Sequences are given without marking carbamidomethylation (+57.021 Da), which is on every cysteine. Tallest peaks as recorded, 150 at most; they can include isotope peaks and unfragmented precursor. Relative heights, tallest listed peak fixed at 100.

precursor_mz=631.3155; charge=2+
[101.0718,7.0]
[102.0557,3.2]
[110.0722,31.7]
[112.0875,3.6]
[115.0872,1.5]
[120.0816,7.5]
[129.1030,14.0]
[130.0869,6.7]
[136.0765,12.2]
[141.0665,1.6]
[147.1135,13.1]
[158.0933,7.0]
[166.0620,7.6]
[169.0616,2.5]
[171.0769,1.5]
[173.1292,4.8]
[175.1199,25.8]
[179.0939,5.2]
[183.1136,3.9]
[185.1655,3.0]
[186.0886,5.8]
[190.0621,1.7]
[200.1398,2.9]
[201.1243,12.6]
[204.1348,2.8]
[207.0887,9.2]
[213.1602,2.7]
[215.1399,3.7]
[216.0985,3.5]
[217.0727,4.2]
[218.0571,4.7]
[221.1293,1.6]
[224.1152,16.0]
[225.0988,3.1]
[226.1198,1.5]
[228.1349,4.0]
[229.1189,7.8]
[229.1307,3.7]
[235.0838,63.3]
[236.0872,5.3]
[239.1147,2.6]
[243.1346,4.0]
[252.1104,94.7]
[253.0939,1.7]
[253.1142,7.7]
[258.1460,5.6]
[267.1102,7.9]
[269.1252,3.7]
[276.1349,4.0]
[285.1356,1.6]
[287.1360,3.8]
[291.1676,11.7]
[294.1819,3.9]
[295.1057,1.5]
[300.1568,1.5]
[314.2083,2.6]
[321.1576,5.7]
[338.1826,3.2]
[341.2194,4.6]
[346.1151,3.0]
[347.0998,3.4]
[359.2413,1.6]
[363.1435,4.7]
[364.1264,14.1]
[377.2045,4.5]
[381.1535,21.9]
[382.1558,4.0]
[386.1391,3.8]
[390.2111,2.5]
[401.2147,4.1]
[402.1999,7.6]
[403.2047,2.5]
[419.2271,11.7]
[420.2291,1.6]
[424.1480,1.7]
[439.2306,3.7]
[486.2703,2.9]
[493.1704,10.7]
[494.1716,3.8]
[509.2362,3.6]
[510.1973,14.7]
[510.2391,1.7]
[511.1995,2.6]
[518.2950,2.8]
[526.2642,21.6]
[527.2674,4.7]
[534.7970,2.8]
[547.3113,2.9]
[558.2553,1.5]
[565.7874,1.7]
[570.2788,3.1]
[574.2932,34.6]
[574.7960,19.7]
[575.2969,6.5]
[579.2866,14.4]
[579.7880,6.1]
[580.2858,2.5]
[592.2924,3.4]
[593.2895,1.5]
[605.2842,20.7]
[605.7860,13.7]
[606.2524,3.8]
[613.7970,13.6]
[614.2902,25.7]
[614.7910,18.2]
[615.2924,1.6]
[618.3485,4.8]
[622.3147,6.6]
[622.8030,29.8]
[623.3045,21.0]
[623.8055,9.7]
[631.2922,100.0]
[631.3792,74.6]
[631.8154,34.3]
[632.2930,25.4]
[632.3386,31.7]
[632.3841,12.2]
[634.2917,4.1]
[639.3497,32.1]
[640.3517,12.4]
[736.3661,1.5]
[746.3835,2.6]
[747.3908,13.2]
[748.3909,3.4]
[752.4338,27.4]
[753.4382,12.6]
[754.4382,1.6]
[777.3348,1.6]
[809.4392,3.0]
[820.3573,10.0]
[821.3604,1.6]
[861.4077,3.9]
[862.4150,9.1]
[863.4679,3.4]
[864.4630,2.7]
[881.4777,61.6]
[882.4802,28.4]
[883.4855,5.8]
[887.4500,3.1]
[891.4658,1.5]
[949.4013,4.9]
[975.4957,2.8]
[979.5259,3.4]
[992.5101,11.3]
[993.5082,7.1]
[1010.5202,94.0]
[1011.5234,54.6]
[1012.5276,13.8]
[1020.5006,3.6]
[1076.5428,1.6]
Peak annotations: 175.12 (y1); 338.18 (y2); 439.23 (y3); 526.26 (y4); 639.35 (y5); 752.43 (y6); 881.48 (y7); 1010.52 (y8); 574.29 (y9^2+); 252.11 (b2); 381.15 (b3); 510.20 (b4); 736.37 (b6); 158.09 (y1-NH3); 321.16 (y2-NH3); 509.24 (y4-NH3); 863.47 (y7-H2O); 992.51 (y8-H2O); 235.08 (b2-NH3); 363.14 (b3-H2O); 364.13 (b3-NH3); 493.17 (b4-NH3); 606.25 (b5-NH3); 224.12 (a2); 622.31 (p-H2O^2+); 622.80 (p-NH3^2+); 173.13 (internal-IS-CO); 183.11 (internal-IS-H2O); 201.12 (internal-IS); 215.14 (internal-EI-CO); 239.11 (internal-HE-CO); 243.13 (internal-EI); 267.11 (internal-HE); 314.21 (internal-IIS); 102.06 (imm. E); 110.07 (imm. H); 112.09 (imm. R-NH3); 136.08 (imm. Y); 236.09 (b2-NH3 isotope); 253.11 (b2 isotope); 382.16 (b3 isotope); 494.17 (b4-NH3 isotope); 510.24 (y4-NH3 isotope); 511.20 (b4 isotope); 527.27 (y4 isotope); 574.80 (y9^2+ isotope); 575.30 (y9^2+ 2nd isotope); 623.30 (p-NH3^2+ isotope); 623.81 (p-NH3^2+ 2nd isotope); 640.35 (y5 isotope); 753.44 (y6 isotope); 754.44 (y6 2nd isotope); 882.48 (y7 isotope); 883.49 (y7 2nd isotope); 993.51 (y8-H2O isotope); 1011.52 (y8 isotope); 1012.53 (y8 2nd isotope)
Possible identities:
  NHEEIISTYR, 99%
Mass error: +5.2 ppm | Intensity explained: 56% | Protein: Ankyrin repeat domain-containing protein 35 (ANKRD35, Q8N283) | Protein positions: 964-973 | Protein's organism: Homo sapiens | Order not fixed by the main ion series: none

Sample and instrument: The biological source of the sample is Homo sapiens. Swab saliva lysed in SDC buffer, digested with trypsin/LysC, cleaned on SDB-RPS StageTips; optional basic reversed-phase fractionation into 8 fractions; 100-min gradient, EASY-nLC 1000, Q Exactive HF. Conditions of this sample: material: saliva; clinical group: healthy. Protein digestion was performed with trypsin. MS2 fragmentation method: HCD.